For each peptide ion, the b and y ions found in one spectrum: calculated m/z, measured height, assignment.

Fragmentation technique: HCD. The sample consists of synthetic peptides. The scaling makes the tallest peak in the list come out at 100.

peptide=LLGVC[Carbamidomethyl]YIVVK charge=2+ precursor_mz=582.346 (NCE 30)
147.113	5.8% = y1
227.175	24.7% = b2
246.181	5.1% = y2
284.197	13.6% = b3
345.250	8.2% = y3
383.265	1.4% = b4
391.217	4.1% = y6^2+
440.752	3.0% = y7^2+
458.334	4.1% = y4
469.262	0.4% = y8^2+
525.804	9.8% = y9^2+
621.397	8.3% = y5
706.359	1.4% = b6
781.428	35.1% = y6
819.443	0.5% = b7
880.496	7.2% = y7
937.518	100.0% = y8
1050.602	11.4% = y9

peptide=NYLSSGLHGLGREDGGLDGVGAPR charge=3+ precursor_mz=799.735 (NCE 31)
175.119	17.8% = y1
272.172	6.5% = y2
278.114	100.0% = b2
391.198	64.1% = b3
400.230	8.7% = y4
478.230	5.8% = b4
556.320	75.0% = y6
671.347	8.8% = y7
678.337	9.2% = y14^2+
734.879	8.1% = y15^2+
735.367	12.5% = b7
750.365	28.5% = b14^2+
763.390	51.0% = y16^2+
831.919	44.9% = y17^2+
872.426	10.4% = b8
888.461	10.7% = y18^2+
898.474	88.5% = y10
916.972	23.5% = y19^2+
921.442	5.9% = b18^2+
960.488	26.0% = y20^2+
1004.004	87.5% = y21^2+
1013.501	21.8% = y11
1042.532	6.8% = b10
1060.546	32.5% = y22^2+

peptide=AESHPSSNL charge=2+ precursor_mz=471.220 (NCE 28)
132.102	46.4% = y1
201.087	42.5% = b2
246.145	10.5% = y2
425.178	33.6% = b4
517.262	18.8% = y5
696.295	17.9% = b7
741.353	19.1% = y7
810.338	100.0% = b8

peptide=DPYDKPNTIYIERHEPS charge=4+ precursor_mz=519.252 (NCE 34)
106.050	4.8% = y1
203.103	100.0% = y2
213.087	2.5% = b2
313.156	2.8% = y5^2+
332.145	0.4% = y3
376.150	1.3% = b3
434.220	0.7% = y7^2+
485.912	0.6% = y12^3+
515.751	3.6% = y8^2+
528.611	2.1% = y13^3+
566.953	2.4% = y14^3+
621.307	3.9% = y15^3+
622.817	1.4% = y10^2+
625.305	1.0% = y5
679.839	0.6% = y11^2+
728.365	6.8% = y12^2+
754.348	2.7% = y6
792.412	0.7% = y13^2+
867.432	2.2% = y7
931.458	0.5% = y15^2+
1030.495	3.3% = y8

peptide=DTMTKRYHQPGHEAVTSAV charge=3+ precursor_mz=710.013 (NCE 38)
118.086	50.9% = y1
189.123	45.9% = y2
217.082	45.3% = b2
517.248	14.5% = b8^2+
581.277	34.0% = b9^2+
658.314	32.5% = b11^2+
726.844	100.0% = b12^2+
791.365	58.1% = b13^2+
826.884	69.6% = b14^2+
1033.488	20.6% = b8
1161.547	46.2% = b9